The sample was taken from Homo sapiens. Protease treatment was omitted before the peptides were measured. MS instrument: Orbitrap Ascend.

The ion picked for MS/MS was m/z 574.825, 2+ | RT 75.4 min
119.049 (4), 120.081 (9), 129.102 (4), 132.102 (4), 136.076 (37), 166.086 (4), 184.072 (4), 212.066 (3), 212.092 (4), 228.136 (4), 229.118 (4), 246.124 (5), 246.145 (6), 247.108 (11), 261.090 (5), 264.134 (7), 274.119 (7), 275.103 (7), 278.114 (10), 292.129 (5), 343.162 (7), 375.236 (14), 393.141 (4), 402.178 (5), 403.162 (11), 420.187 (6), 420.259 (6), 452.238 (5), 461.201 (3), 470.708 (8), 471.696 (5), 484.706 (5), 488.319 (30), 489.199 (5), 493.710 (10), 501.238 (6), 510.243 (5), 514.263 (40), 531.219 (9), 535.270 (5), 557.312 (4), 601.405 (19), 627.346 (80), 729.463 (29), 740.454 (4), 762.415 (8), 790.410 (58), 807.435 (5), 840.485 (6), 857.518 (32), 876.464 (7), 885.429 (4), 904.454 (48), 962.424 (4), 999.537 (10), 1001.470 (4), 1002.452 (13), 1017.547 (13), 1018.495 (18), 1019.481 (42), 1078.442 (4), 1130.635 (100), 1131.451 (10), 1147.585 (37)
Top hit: QYQQIISRL, confident
Molecular formula: C51H85N15O15
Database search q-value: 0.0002
From protein: RelA-associated inhibitor (PPP1R13L, Q8WUF5)
Position in protein: 542-550
Measured neutral mass: 1147.635 Da
Residues whose order the peaks leave open: Q1-Y2, S7-R8
Annotated peaks: y1+ = 132.102, y3+ = 375.236, y4+ = 488.319, y5+ = 601.405, y6+ = 729.463, y7+ = 857.518, b2+ = 292.129, b3+ = 420.187, b8+ = 1017.547, y7-H2O++ = 420.259, b2-H2O+ = 274.119, b2-NH3+ = 275.103, b3-H2O+ = 402.178, b3-NH3+ = 403.162, b4-NH3+ = 531.219, b8-H2O+ = 999.537, a2+ = 264.134, imm(Y) = 136.076
Probably co-isolated: RELDIYNNL, 2+, precursor 575.30. Ions: y2+ = 246.145, b4+ = 514.263, b5+ = 627.346, b6+ = 790.410, b7+ = 904.454, b8+ = 1018.495